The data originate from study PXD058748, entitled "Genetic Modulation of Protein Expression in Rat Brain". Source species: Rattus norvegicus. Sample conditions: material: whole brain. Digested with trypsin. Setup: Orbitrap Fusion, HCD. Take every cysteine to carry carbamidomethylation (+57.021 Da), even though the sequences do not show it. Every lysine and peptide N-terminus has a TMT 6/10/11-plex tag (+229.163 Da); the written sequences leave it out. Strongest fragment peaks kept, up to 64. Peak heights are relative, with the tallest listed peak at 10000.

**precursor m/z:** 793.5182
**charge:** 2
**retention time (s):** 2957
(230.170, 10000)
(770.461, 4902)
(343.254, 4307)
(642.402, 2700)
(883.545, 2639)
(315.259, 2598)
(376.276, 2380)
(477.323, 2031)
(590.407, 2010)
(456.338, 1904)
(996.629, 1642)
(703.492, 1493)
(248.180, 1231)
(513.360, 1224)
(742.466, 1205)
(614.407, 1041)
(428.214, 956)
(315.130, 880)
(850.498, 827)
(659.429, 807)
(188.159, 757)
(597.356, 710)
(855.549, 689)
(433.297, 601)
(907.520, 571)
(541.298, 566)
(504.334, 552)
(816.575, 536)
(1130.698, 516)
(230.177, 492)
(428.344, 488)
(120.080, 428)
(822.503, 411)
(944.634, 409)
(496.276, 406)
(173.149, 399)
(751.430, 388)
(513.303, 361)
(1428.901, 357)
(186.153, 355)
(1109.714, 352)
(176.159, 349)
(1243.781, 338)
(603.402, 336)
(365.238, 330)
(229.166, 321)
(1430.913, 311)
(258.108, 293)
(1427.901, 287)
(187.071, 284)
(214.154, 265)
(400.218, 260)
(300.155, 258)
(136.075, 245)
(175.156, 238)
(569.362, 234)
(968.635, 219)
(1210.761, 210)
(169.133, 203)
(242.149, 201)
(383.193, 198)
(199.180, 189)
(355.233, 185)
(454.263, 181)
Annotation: 376.276: y1 +K | 477.323: y2 +T | 590.407: y3 +L | 703.492: y4 +I | 816.575: y5 +I | 944.634: y6 +Q | 1130.698: y8 +GE | 1243.781: y9 +L | 343.254: b1 +L | 456.338: b2 +L | 513.360: b3 +G | 642.402: b4 +E | 770.461: b5 +Q | 883.545: b6 +I | 996.629: b7 +I | 1109.714: b8 +L | 1210.761: b9 +T | 315.259: a1 | 428.344: a2 | 614.407: a4 | 742.466: a5 | 855.549: a6 | 968.635: a7 | 187.071: internal GE | 214.154: internal QI-CO | 242.149: internal QI | 258.108: internal EQ | 300.155: internal LGE | 315.130: internal GEQ | 355.233: internal QII | 428.214: internal LGEQ | 230.170: cleaved tag
Top hit: LLGEQIILTK [confident]
PTMs: only the fixed ones; Formula: C68[13C]8H134N14[15N]2O19; Mass error: -0.1 ppm; Backbone bonds with an ion: 9 of 9; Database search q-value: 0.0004; Protein's organism: Rattus norvegicus; Order taken from the database: none